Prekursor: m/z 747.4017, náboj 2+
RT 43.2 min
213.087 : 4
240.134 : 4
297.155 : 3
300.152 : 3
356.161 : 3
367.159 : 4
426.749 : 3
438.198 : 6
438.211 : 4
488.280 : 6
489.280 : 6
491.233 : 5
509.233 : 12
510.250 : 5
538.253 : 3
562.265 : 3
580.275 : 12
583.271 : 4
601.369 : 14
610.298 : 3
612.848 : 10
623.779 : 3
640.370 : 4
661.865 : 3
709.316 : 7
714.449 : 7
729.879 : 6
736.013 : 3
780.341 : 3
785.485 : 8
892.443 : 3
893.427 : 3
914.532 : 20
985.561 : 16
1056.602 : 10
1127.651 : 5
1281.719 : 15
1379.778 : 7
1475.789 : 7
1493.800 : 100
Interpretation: DPGPAAAEAILALER
Confidence: high
Modified residues: none | Chemical formula: C65H108N18O22 | Calculated monoisotopic mass: 1492.7886 Da | Mass error: +0.2 ppm | Bond coverage: 10 of 14 | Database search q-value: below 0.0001 | Source protein: N-carbamoyl-L-amino acid hydrolase (CCNA_02686, A0A0H3CAG9) | Location: 241-255 | Taxon: Caulobacter vibrioides | Precursor neutral mass: 1492.789 Da | Stretches of unproven order: D1-P2, A12-R15
Identified fragments: y4 at 488.280, y5 at 601.369, y6 at 714.449, y7 at 785.485, y8 at 914.532, y9 at 985.561, y10 at 1056.602, y11 at 1127.651, y12++ at 612.848, y13 at 1281.719, b2 at 213.087, b4 at 367.159, b5 at 438.198, b6 at 509.233, b7 at 580.275, b8 at 709.316, b9 at 780.341, b10 at 893.427, b6-H2O at 491.233, b7-H2O at 562.265, precursor at 1493.800, int(PAA) at 240.134, int(GPAA) at 297.155

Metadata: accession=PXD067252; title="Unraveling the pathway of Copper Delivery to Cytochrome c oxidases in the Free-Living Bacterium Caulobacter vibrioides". The sample was sourced from Caulobacter vibrioides NA1000. Recorded for this sample: strain: NA1000; material: whole cells. The digestion used trypsin. Acquired on timsTOF Pro.